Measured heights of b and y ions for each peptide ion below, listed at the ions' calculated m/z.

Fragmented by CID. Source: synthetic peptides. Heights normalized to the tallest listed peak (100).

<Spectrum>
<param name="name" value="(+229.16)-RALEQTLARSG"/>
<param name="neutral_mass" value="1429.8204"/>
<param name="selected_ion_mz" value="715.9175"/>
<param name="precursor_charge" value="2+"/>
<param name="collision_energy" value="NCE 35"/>
<peak_list>
<Peak mz="319.17" intensity="4" ann="y3"/>
<Peak mz="386.27" intensity="21" ann="b1"/>
<Peak mz="390.21" intensity="4" ann="y4"/>
<Peak mz="414.25" intensity="5" ann="b5²⁺"/>
<Peak mz="431.22" intensity="1" ann="y8²⁺"/>
<Peak mz="457.31" intensity="9" ann="b2"/>
<Peak mz="464.77" intensity="16" ann="b6²⁺"/>
<Peak mz="487.77" intensity="2" ann="y9²⁺"/>
<Peak mz="503.29" intensity="10" ann="y5"/>
<Peak mz="521.32" intensity="19" ann="b7²⁺"/>
<Peak mz="523.29" intensity="1" ann="y10²⁺"/>
<Peak mz="556.83" intensity="44" ann="b8²⁺"/>
<Peak mz="570.39" intensity="19" ann="b3"/>
<Peak mz="604.34" intensity="19" ann="y6"/>
<Peak mz="634.89" intensity="100" ann="b9²⁺"/>
<Peak mz="678.40" intensity="33" ann="b10²⁺"/>
<Peak mz="699.44" intensity="72" ann="b4"/>
<Peak mz="732.40" intensity="57" ann="y7"/>
<Peak mz="827.49" intensity="7" ann="b5"/>
<Peak mz="861.44" intensity="10" ann="y8"/>
<Peak mz="928.54" intensity="5" ann="b6"/>
<Peak mz="974.53" intensity="17" ann="y9"/>
<Peak mz="1041.63" intensity="10" ann="b7"/>
<Peak mz="1045.56" intensity="60" ann="y10"/>
<Peak mz="1112.66" intensity="12" ann="b8"/>
</peak_list>
</Spectrum>

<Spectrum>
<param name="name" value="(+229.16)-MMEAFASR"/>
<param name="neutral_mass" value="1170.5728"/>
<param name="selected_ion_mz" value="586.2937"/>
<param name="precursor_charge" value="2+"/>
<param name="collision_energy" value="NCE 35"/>
<peak_list>
<Peak mz="175.12" intensity="39" ann="y1"/>
<Peak mz="262.15" intensity="6" ann="y2"/>
<Peak mz="333.19" intensity="21" ann="y3"/>
<Peak mz="361.21" intensity="42" ann="b1"/>
<Peak mz="480.26" intensity="12" ann="y4"/>
<Peak mz="492.25" intensity="24" ann="b2"/>
<Peak mz="551.29" intensity="91" ann="y5"/>
<Peak mz="621.29" intensity="100" ann="b3"/>
<Peak mz="680.34" intensity="33" ann="y6"/>
<Peak mz="692.33" intensity="76" ann="b4"/>
<Peak mz="811.38" intensity="82" ann="y7"/>
<Peak mz="839.40" intensity="82" ann="b5"/>
<Peak mz="910.44" intensity="79" ann="b6"/>
<Peak mz="997.47" intensity="97" ann="b7"/>
</peak_list>
</Spectrum>

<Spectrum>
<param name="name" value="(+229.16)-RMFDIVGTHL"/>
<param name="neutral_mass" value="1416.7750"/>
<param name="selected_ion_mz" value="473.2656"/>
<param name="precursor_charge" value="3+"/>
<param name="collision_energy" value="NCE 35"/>
<peak_list>
<Peak mz="263.65" intensity="1" ann="y5²⁺"/>
<Peak mz="269.16" intensity="6" ann="y2"/>
<Peak mz="370.21" intensity="1" ann="y3"/>
<Peak mz="386.27" intensity="2" ann="b1"/>
<Peak mz="390.21" intensity="46" ann="b4²⁺"/>
<Peak mz="427.23" intensity="4" ann="y4"/>
<Peak mz="446.75" intensity="4" ann="b5²⁺"/>
<Peak mz="451.24" intensity="3" ann="y8²⁺"/>
<Peak mz="496.28" intensity="4" ann="b6²⁺"/>
<Peak mz="524.79" intensity="14" ann="b7²⁺"/>
<Peak mz="526.30" intensity="6" ann="y5"/>
<Peak mz="575.32" intensity="100" ann="b8²⁺"/>
<Peak mz="639.38" intensity="14" ann="y6"/>
<Peak mz="643.85" intensity="30" ann="b9²⁺"/>
</peak_list>
</Spectrum>

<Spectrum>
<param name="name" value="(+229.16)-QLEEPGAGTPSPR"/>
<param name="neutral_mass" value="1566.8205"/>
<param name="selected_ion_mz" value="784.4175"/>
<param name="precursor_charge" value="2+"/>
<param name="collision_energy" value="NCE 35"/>
<peak_list>
<Peak mz="272.17" intensity="2" ann="y2"/>
<Peak mz="358.23" intensity="29" ann="b1"/>
<Peak mz="359.20" intensity="3" ann="y3"/>
<Peak mz="456.26" intensity="9" ann="y4"/>
<Peak mz="471.31" intensity="19" ann="b2"/>
<Peak mz="557.30" intensity="3" ann="y5"/>
<Peak mz="600.36" intensity="49" ann="b3"/>
<Peak mz="605.81" intensity="1" ann="y12²⁺"/>
<Peak mz="614.33" intensity="7" ann="y6"/>
<Peak mz="685.36" intensity="3" ann="y7"/>
<Peak mz="729.40" intensity="86" ann="b4"/>
<Peak mz="742.38" intensity="3" ann="y8"/>
<Peak mz="826.45" intensity="2" ann="b5"/>
<Peak mz="839.44" intensity="100" ann="y9"/>
<Peak mz="883.47" intensity="7" ann="b6"/>
<Peak mz="954.51" intensity="9" ann="b7"/>
<Peak mz="968.48" intensity="34" ann="y10"/>
<Peak mz="1011.53" intensity="8" ann="b8"/>
<Peak mz="1097.52" intensity="26" ann="y11"/>
<Peak mz="1112.58" intensity="17" ann="b9"/>
<Peak mz="1210.61" intensity="35" ann="y12"/>
<Peak mz="1296.66" intensity="5" ann="b11"/>
<Peak mz="1393.72" intensity="5" ann="b12"/>
</peak_list>
</Spectrum>

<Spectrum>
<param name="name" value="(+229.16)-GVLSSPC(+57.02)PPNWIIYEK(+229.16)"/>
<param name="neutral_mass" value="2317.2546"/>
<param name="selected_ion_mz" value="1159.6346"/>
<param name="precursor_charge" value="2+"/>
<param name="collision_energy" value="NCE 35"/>
<peak_list>
<Peak mz="376.28" intensity="14" ann="y1"/>
<Peak mz="386.26" intensity="22" ann="b2"/>
<Peak mz="499.34" intensity="32" ann="b3"/>
<Peak mz="505.32" intensity="13" ann="y2"/>
<Peak mz="586.38" intensity="35" ann="b4"/>
<Peak mz="646.37" intensity="3" ann="y8²⁺"/>
<Peak mz="668.38" intensity="39" ann="y3"/>
<Peak mz="673.41" intensity="58" ann="b5"/>
<Peak mz="694.89" intensity="17" ann="y9²⁺"/>
<Peak mz="781.47" intensity="34" ann="y4"/>
<Peak mz="823.43" intensity="4" ann="y11²⁺"/>
<Peak mz="866.95" intensity="2" ann="y12²⁺"/>
<Peak mz="894.55" intensity="21" ann="y5"/>
<Peak mz="930.49" intensity="64" ann="b7"/>
<Peak mz="967.01" intensity="1" ann="y14²⁺"/>
<Peak mz="1027.54" intensity="2" ann="b8"/>
<Peak mz="1080.63" intensity="21" ann="y6"/>
<Peak mz="1124.60" intensity="2" ann="b9"/>
<Peak mz="1194.67" intensity="6" ann="y7"/>
<Peak mz="1238.64" intensity="14" ann="b10"/>
<Peak mz="1291.72" intensity="12" ann="y8"/>
<Peak mz="1388.78" intensity="100" ann="y9"/>
<Peak mz="1424.72" intensity="13" ann="b11"/>
<Peak mz="1537.80" intensity="18" ann="b12"/>
<Peak mz="1548.81" intensity="9" ann="y10"/>
<Peak mz="1645.86" intensity="82" ann="y11"/>
<Peak mz="1650.89" intensity="21" ann="b13"/>
<Peak mz="1732.89" intensity="18" ann="y12"/>
<Peak mz="1813.95" intensity="6" ann="b14"/>
<Peak mz="1819.93" intensity="15" ann="y13"/>
<Peak mz="1933.01" intensity="7" ann="y14"/>
<Peak mz="1942.99" intensity="11" ann="b15"/>
</peak_list>
</Spectrum>

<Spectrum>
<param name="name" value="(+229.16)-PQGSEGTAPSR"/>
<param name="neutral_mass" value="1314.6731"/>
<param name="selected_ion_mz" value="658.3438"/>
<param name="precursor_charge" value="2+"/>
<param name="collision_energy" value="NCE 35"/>
<peak_list>
<Peak mz="262.15" intensity="1" ann="y2"/>
<Peak mz="327.22" intensity="2" ann="b1"/>
<Peak mz="359.20" intensity="20" ann="y3"/>
<Peak mz="402.70" intensity="1" ann="y8²⁺"/>
<Peak mz="430.24" intensity="12" ann="y4"/>
<Peak mz="431.21" intensity="3" ann="y9²⁺"/>
<Peak mz="455.28" intensity="29" ann="b2"/>
<Peak mz="495.24" intensity="1" ann="y10²⁺"/>
<Peak mz="512.30" intensity="13" ann="b3"/>
<Peak mz="531.29" intensity="7" ann="y5"/>
<Peak mz="588.31" intensity="96" ann="y6"/>
<Peak mz="599.34" intensity="17" ann="b4"/>
<Peak mz="717.35" intensity="10" ann="y7"/>
<Peak mz="728.38" intensity="76" ann="b5"/>
<Peak mz="785.40" intensity="11" ann="b6"/>
<Peak mz="804.38" intensity="16" ann="y8"/>
<Peak mz="861.41" intensity="42" ann="y9"/>
<Peak mz="886.45" intensity="42" ann="b7"/>
<Peak mz="957.48" intensity="100" ann="b8"/>
<Peak mz="989.46" intensity="10" ann="y10"/>
<Peak mz="1141.57" intensity="26" ann="b10"/>
</peak_list>
</Spectrum>

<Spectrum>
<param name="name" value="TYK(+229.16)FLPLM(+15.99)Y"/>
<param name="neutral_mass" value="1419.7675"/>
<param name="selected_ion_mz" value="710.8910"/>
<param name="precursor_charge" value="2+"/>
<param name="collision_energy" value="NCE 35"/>
<peak_list>
<Peak mz="265.12" intensity="1" ann="b2"/>
<Peak mz="329.12" intensity="10" ann="y2"/>
<Peak mz="442.20" intensity="2" ann="y3"/>
<Peak mz="490.29" intensity="4" ann="b6²⁺"/>
<Peak mz="539.25" intensity="74" ann="y4"/>
<Peak mz="546.84" intensity="3" ann="b7²⁺"/>
<Peak mz="578.84" intensity="2" ann="y7²⁺"/>
<Peak mz="620.35" intensity="30" ann="b8²⁺"/>
<Peak mz="622.38" intensity="8" ann="b3"/>
<Peak mz="652.34" intensity="6" ann="y5"/>
<Peak mz="660.37" intensity="3" ann="y8²⁺"/>
<Peak mz="769.44" intensity="6" ann="b4"/>
<Peak mz="799.41" intensity="4" ann="y6"/>
<Peak mz="882.53" intensity="100" ann="b5"/>
<Peak mz="979.58" intensity="1" ann="b6"/>
<Peak mz="1092.67" intensity="10" ann="b7"/>
</peak_list>
</Spectrum>

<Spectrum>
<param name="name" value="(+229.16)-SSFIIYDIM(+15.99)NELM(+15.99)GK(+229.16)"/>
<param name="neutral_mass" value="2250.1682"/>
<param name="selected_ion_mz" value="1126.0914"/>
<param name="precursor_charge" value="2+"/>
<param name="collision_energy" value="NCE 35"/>
<peak_list>
<Peak mz="376.28" intensity="8" ann="y1"/>
<Peak mz="433.30" intensity="17" ann="y2"/>
<Peak mz="551.30" intensity="33" ann="b3"/>
<Peak mz="664.39" intensity="58" ann="b4"/>
<Peak mz="693.42" intensity="8" ann="y4"/>
<Peak mz="777.47" intensity="67" ann="b5"/>
<Peak mz="936.50" intensity="17" ann="y6"/>
<Peak mz="940.53" intensity="33" ann="b6"/>
<Peak mz="1055.56" intensity="100" ann="b7"/>
<Peak mz="1083.54" intensity="17" ann="y7"/>
<Peak mz="1168.65" intensity="25" ann="b8"/>
<Peak mz="1196.62" intensity="25" ann="y8"/>
<Peak mz="1311.65" intensity="17" ann="y9"/>
<Peak mz="1315.68" intensity="8" ann="b9"/>
<Peak mz="1474.71" intensity="17" ann="y10"/>
<Peak mz="1587.80" intensity="8" ann="y11"/>
</peak_list>
</Spectrum>

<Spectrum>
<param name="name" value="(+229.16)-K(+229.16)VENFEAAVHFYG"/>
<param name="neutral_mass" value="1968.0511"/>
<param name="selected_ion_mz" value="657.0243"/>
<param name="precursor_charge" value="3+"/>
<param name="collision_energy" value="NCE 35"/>
<peak_list>
<Peak mz="386.17" intensity="3" ann="y3"/>
<Peak mz="408.27" intensity="3" ann="b3²⁺"/>
<Peak mz="523.23" intensity="7" ann="y4"/>
<Peak mz="577.77" intensity="100" ann="y10²⁺"/>
<Peak mz="603.35" intensity="9" ann="b6²⁺"/>
<Peak mz="638.87" intensity="12" ann="b7²⁺"/>
<Peak mz="674.39" intensity="52" ann="b8²⁺"/>
<Peak mz="723.92" intensity="80" ann="b9²⁺"/>
<Peak mz="792.45" intensity="28" ann="b10²⁺"/>
<Peak mz="865.99" intensity="1" ann="b11²⁺"/>
<Peak mz="1446.84" intensity="1" ann="b9"/>
</peak_list>
</Spectrum>